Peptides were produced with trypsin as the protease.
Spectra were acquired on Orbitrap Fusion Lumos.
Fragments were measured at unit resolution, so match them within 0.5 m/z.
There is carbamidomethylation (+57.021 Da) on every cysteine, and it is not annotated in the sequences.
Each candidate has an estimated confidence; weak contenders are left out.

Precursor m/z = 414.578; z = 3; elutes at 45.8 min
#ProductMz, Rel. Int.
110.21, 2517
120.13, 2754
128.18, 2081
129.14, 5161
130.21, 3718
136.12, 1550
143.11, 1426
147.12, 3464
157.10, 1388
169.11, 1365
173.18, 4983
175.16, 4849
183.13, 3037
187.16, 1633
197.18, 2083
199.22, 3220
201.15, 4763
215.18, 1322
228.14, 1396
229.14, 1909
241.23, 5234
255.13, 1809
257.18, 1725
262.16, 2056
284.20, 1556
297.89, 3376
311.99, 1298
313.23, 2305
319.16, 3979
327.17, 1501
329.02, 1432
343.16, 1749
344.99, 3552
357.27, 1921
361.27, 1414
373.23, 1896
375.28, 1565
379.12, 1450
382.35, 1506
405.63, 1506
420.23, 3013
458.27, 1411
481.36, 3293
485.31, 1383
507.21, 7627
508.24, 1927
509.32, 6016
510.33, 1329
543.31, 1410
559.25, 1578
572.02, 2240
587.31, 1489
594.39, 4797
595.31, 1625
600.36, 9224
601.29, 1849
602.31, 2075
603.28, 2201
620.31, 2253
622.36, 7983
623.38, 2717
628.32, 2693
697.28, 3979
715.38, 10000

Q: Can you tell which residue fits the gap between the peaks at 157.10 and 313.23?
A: That is a gap of 156.13, so it matches arginine (R) (residue mass 156.10).

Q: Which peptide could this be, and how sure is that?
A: VGRPVLISTGDK
Estimated confidence: confident, 99%

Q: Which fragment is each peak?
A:
  147.12 y1
  262.16 y2
  319.16 y3
  420.23 y4
  507.21 y5
  620.31 y6
  543.31 y10++
  572.02 y11++
  157.10 b2
  313.23 b3
  509.32 b5
  255.13 b5++
  622.36 b6
  311.99 b6++
  129.14 a2 or y1-H2O
  508.24 y5 iso1
  510.33 b5 iso1
  623.38 b6 iso1